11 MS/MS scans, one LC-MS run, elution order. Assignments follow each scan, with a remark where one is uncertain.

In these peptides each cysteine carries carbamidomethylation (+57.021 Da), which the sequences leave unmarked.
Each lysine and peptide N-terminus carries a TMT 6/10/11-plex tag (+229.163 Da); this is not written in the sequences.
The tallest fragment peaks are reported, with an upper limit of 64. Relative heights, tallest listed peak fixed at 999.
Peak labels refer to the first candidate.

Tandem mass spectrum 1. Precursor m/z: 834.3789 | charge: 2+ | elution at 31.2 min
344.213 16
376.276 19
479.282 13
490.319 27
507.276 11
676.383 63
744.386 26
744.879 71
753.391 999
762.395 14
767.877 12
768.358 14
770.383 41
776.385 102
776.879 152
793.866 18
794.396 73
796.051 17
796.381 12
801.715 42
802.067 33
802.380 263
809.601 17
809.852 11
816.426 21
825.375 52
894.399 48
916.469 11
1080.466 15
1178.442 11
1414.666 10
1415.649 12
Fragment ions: y1 (376.276), y2 (490.319), y4 (676.383), b1 (344.213), b2 (507.276), b4 (768.358), b5 (825.375), b8 (1178.442), y7-98 (916.469), b6-98 (894.399), b8-98 (1080.466), a2 (479.282), p-64(2+) (802.380)
Ranked matches: {"NYM(ox)NGS(ph)GENK": 0.90}
PTMs: oxidation on M3 and phosphorylation on S6; Chemical formula: C60[13C]8H109N16[15N]2O26PS; Matched intensity: 25%; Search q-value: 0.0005

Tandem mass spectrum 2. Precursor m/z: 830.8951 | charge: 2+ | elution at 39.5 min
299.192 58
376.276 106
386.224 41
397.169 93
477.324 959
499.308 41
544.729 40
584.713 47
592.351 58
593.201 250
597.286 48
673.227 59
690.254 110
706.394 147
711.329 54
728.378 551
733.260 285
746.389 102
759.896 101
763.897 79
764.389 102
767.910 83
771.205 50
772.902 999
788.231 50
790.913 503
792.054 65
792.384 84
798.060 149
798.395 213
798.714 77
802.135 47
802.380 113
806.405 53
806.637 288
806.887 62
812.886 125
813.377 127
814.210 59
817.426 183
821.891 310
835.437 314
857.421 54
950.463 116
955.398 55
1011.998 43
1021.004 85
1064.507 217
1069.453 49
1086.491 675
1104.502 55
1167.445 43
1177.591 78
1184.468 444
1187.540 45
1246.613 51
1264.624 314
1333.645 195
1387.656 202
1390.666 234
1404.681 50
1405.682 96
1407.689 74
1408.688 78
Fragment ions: y1 (376.276), y2 (477.324), y3 (592.351), y4 (706.394), y5 (835.437), y6 (950.463), y7 (1064.507), y8 (1177.591), y9 (1264.624), b1 (397.169), b3 (597.286), b4 (711.329), b6 (955.398), b8 (1184.468), y5-18 (817.426), y9-18 (1246.613), b2-98 (386.224), b3-98 (499.308), b5-98 (728.378), b6-98 (857.421), b8-98 (1086.491), b8-17 (1167.445), b9-98 (1187.540), p-18(2+) (821.891)
Ranked matches: {"S(ph)SINDENDTK": 0.98}
PTMs: phosphorylation on S1; Chemical formula: C59[13C]8H112N15[15N]2O29P; Matched intensity: 47%; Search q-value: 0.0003

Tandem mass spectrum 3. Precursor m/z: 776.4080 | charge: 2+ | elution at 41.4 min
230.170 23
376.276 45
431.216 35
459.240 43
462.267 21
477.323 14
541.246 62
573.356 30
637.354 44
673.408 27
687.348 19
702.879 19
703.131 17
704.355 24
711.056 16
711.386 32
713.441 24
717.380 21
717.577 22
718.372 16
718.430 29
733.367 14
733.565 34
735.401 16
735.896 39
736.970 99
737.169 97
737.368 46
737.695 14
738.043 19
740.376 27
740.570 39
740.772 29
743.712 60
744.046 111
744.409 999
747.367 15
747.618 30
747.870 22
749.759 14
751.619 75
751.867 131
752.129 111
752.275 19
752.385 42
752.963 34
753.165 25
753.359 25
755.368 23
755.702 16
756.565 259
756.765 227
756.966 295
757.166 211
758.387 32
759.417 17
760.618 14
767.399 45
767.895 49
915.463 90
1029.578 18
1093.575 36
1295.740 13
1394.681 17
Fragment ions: y1 (376.276), y3 (637.354), y4 (752.385), y7 (1093.575), b2 (459.240), b4 (687.348), b6 (915.463), y3-64 (573.356), y7-64 (1029.578), p-64(2+) (744.409), p-18(2+) (767.399), p-17(2+) (767.895), intact tag (230.170)
Ranked matches: {"NDVEIDNM(ox)K": 0.85}
PTMs: oxidation on M8; Chemical formula: C59[13C]8H112N14[15N]2O23S; Matched intensity: 36%; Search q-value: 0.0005

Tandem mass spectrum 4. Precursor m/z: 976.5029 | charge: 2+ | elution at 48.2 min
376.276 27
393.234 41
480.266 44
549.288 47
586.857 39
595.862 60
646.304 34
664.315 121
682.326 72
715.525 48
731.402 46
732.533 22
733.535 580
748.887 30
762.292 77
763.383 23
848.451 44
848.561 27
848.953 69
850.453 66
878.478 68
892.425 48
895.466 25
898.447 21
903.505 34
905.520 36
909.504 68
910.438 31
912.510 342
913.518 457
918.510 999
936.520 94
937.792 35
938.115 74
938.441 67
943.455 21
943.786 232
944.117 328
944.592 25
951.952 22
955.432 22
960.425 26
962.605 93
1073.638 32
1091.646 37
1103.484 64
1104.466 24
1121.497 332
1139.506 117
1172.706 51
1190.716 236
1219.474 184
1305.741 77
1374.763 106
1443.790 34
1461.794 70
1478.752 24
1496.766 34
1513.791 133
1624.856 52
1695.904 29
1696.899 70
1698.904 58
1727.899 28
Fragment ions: y1 (376.276), y2 (733.535), y3 (848.561), y4 (962.605), y5 (1091.646), y6 (1190.716), y6(2+) (595.862), y7 (1305.741), b1 (393.234), b2 (480.266), b4 (762.292), b8 (1219.474), y2-18 (715.525), y4-18 (944.592), y5-18 (1073.638), y6-18 (1172.706), y6-18(2+) (586.857), y8-98 (1374.763), y9-98 (1461.794), y9-98(2+) (731.402), b3-98 (549.288), b4-98 (664.315), b5-98 (763.383), b6-98 (892.425), b8-98 (1121.497), b9-98 (1478.752)
Ranked matches: {"YSS(ph)DVENDKK": 0.99}
PTMs: phosphorylation on S3; Chemical formula: C73[13C]12H138N16[15N]3O30P; Matched intensity: 39%; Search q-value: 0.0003

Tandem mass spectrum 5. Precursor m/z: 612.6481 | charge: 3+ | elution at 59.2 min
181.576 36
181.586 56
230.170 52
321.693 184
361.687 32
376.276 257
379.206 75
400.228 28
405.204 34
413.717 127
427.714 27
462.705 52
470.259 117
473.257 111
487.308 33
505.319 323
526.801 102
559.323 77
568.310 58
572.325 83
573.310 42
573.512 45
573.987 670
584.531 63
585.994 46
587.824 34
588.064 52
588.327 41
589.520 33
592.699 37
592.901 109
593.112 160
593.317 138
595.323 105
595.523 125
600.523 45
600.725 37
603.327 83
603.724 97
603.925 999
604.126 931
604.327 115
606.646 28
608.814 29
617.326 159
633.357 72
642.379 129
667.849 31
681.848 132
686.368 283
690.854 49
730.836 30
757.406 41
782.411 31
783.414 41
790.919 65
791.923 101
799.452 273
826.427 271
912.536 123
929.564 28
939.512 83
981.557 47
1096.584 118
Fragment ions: y1 (376.276), y2 (505.319), y3 (642.379), y3(2+) (321.693), y4 (757.406), y4(2+) (379.206), y5(2+) (462.705), b2 (473.257), b3 (572.325), b4 (686.368), b5 (799.452), b6 (912.536), b10(2+) (730.836), y2-18 (487.308), y5-98 (826.427), y5-98(2+) (413.717), y6-98 (939.512), y6-98(2+) (470.259), y7-98(2+) (526.801), y9-98(2+) (633.357), b7-98 (981.557), b8-98 (1096.584), b9-98(2+) (617.326), b10-98(2+) (681.848), p-18(3+) (606.646), intact tag (230.170)
Ranked matches: {"NEVNLIS(ph)DHEK": 0.99}
PTMs: phosphorylation on S7; Chemical formula: C70[13C]8H129N18[15N]2O28P; Matched intensity: 41%; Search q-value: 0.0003

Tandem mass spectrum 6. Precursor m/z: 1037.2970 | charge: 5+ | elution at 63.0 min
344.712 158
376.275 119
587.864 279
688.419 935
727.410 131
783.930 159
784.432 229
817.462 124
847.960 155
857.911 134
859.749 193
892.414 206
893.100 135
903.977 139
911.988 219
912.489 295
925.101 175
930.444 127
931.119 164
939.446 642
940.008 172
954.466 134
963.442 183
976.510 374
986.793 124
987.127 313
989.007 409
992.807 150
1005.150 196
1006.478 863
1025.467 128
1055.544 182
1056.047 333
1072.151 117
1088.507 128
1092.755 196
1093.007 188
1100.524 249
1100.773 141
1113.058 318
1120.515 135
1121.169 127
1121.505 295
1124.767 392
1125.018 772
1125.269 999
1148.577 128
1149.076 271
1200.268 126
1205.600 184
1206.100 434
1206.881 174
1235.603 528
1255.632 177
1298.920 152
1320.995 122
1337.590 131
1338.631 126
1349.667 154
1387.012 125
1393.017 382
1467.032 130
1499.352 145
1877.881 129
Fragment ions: y1 (376.275), y4 (688.419), y4(2+) (344.712), y5 (817.462), y6(2+) (587.864), y9(2+) (783.930), y10(2+) (847.960), y11(2+) (911.988), y12(2+) (976.510), y14(2+) (1055.544), y15(2+) (1113.058), y16(2+) (1148.577), y17(2+) (1205.600), b20(3+) (925.101), b22(3+) (986.793), y9(2+) isotope (784.432), y11(2+) isotope (912.489), b22(3+) isotope (987.127), y14(2+) isotope (1056.047), y16(2+) isotope (1149.076), y17(2+) isotope (1206.100)
Ranked matches: {"SSSNS(ph)HVESNTFQNKEETEVNADSAEQQNYDKEPSQK": 0.40, "SS(ph)SNSHVESNTFQNKEETEVNADSAEQQNYDKEPSQK": 0.15, "SSS(ph)NSHVESNTFQNKEETEVNADSAEQQNYDKEPSQK": 0.15, "SSSNSHVES(ph)NTFQNKEETEVNADSAEQQNYDKEPSQK": 0.10}
The fragments leave the site open.

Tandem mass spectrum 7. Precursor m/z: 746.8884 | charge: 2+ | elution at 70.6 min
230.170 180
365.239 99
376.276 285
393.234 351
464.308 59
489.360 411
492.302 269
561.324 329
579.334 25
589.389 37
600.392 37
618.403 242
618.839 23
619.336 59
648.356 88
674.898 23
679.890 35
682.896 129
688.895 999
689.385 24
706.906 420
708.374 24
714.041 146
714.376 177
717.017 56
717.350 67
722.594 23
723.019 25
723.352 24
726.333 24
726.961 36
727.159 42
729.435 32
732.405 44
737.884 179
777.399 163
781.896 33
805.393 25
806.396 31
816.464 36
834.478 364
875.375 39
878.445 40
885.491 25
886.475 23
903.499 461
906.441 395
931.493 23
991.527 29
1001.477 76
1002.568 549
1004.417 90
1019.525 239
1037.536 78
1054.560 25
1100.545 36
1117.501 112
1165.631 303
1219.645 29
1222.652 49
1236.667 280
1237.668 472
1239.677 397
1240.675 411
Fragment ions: y1 (376.276), y2 (489.360), y3 (618.403), y5 (834.478), y6 (1001.477), y7 (1100.545), b1 (393.234), b2 (492.302), b5 (875.375), b6 (1004.417), b7 (1117.501), y3-18 (600.392), y4-18 (729.435), y5-18 (816.464), y6-98 (903.499), y7-98 (1002.568), b3-98 (561.324), b4-98 (648.356), b5-98 (777.399), b6-98 (906.441), b7-98 (1019.525), a1 (365.239), a2 (464.308), p-18(2+) (737.884), intact tag (230.170)
Ranked matches: {"YVS(ph)SEELK": 0.70, "YVSS(ph)EELK": 0.25}
The fragments leave the site open.

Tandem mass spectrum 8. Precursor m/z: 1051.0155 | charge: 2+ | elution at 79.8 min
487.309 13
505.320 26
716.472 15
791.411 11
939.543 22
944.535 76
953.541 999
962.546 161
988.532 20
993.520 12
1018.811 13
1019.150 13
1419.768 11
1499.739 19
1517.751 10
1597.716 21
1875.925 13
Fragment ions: y2 (505.320), y5 (791.411), b2 (716.472), y2-18 (487.309)
Ranked matches: {"KES(ph)FS(ph)INGDEK": 0.90}
PTMs: phosphorylation on S3 and phosphorylation on S5; Chemical formula: C77[13C]12H146N17[15N]3O33P2; Matched intensity: 4%; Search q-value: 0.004

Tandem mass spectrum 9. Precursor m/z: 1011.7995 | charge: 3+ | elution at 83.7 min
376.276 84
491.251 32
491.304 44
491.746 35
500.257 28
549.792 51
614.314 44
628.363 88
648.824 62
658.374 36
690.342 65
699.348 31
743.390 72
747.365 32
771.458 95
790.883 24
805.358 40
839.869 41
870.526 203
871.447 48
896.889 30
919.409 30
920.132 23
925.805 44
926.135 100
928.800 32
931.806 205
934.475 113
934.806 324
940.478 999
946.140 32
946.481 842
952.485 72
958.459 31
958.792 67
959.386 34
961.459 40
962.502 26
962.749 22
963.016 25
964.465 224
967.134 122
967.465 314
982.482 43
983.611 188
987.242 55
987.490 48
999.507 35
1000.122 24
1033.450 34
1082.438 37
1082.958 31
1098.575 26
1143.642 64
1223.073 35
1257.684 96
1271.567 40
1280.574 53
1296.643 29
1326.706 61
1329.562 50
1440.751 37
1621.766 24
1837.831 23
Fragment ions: y1 (376.276), y2 (491.304), y3 (628.363), y4 (743.390), y5 (871.447), y6 (999.507), y6(2+) (500.257), y7 (1098.575), y7(2+) (549.792), y8(2+) (614.314), y11(2+) (805.358), y15(2+) (1082.438), b4 (658.374), b5 (771.458), b6 (870.526), b7 (983.611), b8 (1143.642), b9 (1257.684), b20(2+) (1329.562), y6-17 (982.482), y6-18(2+) (491.251), y6-17(2+) (491.746), y9-98 (1296.643), y9-98(2+) (648.824), y10-98(2+) (699.348), y12-98(2+) (839.869), y13-98(2+) (896.889), y15-98(2+) (1033.450), b10-98 (1326.706), b11-98 (1440.751), b12-18 (1621.766), b14-98 (1837.831), b20-98(2+) (1280.574)
Ranked matches: {"INSNIVICNS(ph)NTS(ph)EVQQDHDK": 0.90, "INSNIVICNS(ph)NT(ph)SEVQQDHDK": 0.05}
The fragments leave the site open.
PTMs: phosphorylation on S10 and phosphorylation on S13; Chemical formula: C113[13C]8H201N33[15N]2O49P2S; Matched intensity: 31%; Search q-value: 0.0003

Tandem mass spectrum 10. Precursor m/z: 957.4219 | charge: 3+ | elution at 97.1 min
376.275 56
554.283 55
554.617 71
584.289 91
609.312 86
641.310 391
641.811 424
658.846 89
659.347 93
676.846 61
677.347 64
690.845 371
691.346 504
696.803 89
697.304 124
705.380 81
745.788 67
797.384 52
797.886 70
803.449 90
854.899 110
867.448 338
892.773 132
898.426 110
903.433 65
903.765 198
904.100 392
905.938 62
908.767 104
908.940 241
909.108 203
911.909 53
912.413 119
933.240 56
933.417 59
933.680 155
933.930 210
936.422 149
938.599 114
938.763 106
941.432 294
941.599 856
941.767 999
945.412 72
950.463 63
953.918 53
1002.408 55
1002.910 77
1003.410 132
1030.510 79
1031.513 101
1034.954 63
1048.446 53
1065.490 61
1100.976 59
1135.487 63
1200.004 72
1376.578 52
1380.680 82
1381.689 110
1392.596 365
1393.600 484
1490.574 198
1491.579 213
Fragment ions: y1 (376.275), y6 (1048.446), y10 (1490.574), y10(2+) (745.788), y14(2+) (1002.408), b5 (867.448), b6 (1030.510), b7(2+) (584.289), b8(2+) (641.310), b9 (1380.680), b9(2+) (690.845), b13(2+) (911.909), y4-98 (705.380), y6-98 (950.463), y7-98 (1065.490), y10-98 (1392.596), y10-98(2+) (696.803), b5-64 (803.449), b8(2+) isotope (641.811), b9(2+) isotope (691.346), y10-98(2+) isotope (697.304), y14(2+) isotope (1002.910), y14(2+) 2nd isotope (1003.410), b6 isotope (1031.513), b9 isotope (1381.689), y10-98 isotope (1393.600), y10 isotope (1491.579)
Ranked matches: {"VM(ox)IYDYHNVPDDDNMMS(ph)EK": 0.99}
PTMs: oxidation on M2 and phosphorylation on S17; Chemical formula: C114[13C]8H187N26[15N]2O43PS3; Matched intensity: 45%; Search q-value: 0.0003

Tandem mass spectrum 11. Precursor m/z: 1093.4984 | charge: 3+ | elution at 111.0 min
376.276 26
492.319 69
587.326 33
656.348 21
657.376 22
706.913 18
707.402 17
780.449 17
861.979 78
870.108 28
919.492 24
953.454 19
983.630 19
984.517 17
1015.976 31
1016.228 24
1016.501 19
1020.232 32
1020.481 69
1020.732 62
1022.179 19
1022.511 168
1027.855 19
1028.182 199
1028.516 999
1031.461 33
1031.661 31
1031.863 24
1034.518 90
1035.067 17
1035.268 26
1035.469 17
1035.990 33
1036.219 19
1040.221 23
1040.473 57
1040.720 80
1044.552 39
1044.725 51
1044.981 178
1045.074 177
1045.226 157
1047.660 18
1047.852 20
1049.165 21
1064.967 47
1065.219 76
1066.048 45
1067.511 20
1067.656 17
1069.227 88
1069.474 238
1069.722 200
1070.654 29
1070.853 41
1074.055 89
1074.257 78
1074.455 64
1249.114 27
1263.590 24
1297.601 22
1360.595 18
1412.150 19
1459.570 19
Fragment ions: y1 (376.276), y4 (983.630), y4(2+) (492.319), y7(2+) (657.376), y8(2+) (706.913), y9(2+) (780.449), y10(2+) (861.979), y11(2+) (919.492), b3 (587.326), y17-98(2+) (1297.601), b4-98 (656.348)
Ranked matches: {"EVES(ph)NNS(ph)YEDYFVTNDSYKK": 0.80, "EVES(ph)NNSY(ph)EDYFVTNDSYKK": 0.05}
The fragments leave the site open.

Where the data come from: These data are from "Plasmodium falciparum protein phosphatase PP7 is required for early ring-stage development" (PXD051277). Origin (species): Plasmodium falciparum 3D7. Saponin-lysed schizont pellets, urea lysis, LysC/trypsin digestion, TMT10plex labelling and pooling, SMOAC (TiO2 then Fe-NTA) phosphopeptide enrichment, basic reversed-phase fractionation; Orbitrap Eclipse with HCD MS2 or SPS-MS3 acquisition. Recorded for this sample: strain: 3D7 DiCre PP7-HA:loxP; material: schizonts (saponin-lysed parasite pellet); medium: RPMI 1640 with Albumax II in human erythrocytes; extract: SMOAC phosphopeptide enrichment, basic reversed-phase fractionation; tmt channels: vehicle (DMSO) vs rapamycin-induced PP7 disruption, 5 each; fraction: fraction 4. Digestion of the proteins employed trypsin. Spectra were recorded on Orbitrap Eclipse using CID fragmentation.